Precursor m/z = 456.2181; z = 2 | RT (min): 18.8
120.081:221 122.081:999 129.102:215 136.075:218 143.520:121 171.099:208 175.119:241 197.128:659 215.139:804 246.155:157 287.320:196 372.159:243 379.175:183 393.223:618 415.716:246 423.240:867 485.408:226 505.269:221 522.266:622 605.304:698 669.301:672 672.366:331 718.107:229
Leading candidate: EIM[+15.9949]EFAR (firm)
PTMs: oxidation on M3
Chemical formula: C39H62N10O13S
Calculated mass: 910.4219 Da
Error: -0.2 ppm
Species: Spironucleus salmonicida
Precursor neutral mass: 910.422 Da
Order taken from the database: E1-I2
Assignments: y1 175.119; y2 246.155; y3 393.223; y4 522.266; y5 669.301; y5-CH4SO 605.304; b3-H2O 372.159; a2 215.139; immonium F 120.081

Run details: The sample was taken from Spironucleus salmonicida. Sample conditions: extract: native anti-HA co-immunoprecipitation eluate. Enzyme used for proteolysis: trypsin. The measurements were made on Orbitrap Fusion Lumos.